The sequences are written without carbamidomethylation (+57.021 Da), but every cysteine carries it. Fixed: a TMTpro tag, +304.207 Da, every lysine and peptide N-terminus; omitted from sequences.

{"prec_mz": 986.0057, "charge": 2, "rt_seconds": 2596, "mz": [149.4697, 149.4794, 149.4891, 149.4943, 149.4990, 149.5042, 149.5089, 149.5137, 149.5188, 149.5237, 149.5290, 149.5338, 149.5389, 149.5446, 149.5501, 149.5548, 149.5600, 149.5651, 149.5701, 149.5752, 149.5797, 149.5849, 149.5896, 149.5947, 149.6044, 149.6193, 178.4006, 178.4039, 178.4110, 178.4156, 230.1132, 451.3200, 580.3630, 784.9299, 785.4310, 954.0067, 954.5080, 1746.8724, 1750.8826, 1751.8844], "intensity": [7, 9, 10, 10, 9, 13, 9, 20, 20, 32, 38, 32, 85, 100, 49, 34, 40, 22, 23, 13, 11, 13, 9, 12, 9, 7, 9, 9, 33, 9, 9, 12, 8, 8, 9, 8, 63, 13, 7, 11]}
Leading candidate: SENM[Oxidation]FSFEVEK
How sure: about even
Alternatives: none
Observed mass: 1969.997 Da
Fragment ions:
m/z 451.32: y1
m/z 580.36: y2
m/z 954.01: parent-CH4SO++

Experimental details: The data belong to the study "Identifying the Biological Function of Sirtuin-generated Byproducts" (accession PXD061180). This sample is of Homo sapiens origin. Conditions of this sample: strain: HCT116; material: cell lysate; extract: soluble fraction after 48-58 °C heat gradient; multiplexed treatments: water control, O-acetyl-ADP-ribose, ADP-ribose, nicotinamide, NAD, AMP (1 mM each). The digesting enzyme was trypsin. Fragmentation was carried out by HCD, with Orbitrap Fusion Lumos as the instrument.